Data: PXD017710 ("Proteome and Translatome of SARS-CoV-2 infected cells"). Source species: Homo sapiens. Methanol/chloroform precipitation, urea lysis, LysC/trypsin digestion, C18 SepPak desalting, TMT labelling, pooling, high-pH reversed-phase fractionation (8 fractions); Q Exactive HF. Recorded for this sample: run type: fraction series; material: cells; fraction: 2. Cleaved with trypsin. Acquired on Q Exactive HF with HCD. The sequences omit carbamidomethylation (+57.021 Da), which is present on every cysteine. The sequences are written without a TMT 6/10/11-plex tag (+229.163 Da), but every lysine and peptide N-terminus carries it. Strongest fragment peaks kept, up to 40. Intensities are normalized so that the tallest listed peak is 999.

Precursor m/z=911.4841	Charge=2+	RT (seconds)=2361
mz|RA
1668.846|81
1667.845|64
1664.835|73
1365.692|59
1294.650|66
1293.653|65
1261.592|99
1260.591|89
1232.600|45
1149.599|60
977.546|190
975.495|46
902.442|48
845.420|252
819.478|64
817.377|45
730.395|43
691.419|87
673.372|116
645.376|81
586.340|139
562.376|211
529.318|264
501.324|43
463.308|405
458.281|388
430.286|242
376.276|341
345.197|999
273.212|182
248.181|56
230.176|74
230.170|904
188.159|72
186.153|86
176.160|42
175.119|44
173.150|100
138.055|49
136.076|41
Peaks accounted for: y1 376.28 | y2 463.31 | y3 562.38 | y4 691.42 | y5 819.48 | y7 977.55 | y9 1149.60 | y11 1293.65 | b1 345.20 | b2 458.28 | b3 529.32 | b4 586.34 | b5 673.37 | b6 730.40 | b7 845.42 | b8 902.44 | b11 1260.59 | a2 430.29 | a3 501.32 | a5 645.38 | a11 1232.60 | whole tag 230.17 | b11 13C 1261.59 | y11 13C 1294.65
Candidate peptides:
- DIAGSGDGTQEVSK [very high, 99%]
Mods: only the fixed ones
Chemical formula: C70[13C]8H130N18[15N]2O29
Intensity explained: 82%
Bond coverage: 13 of 13
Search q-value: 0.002
Neutral mass: 1820.954 Da
Stretches of unproven order: none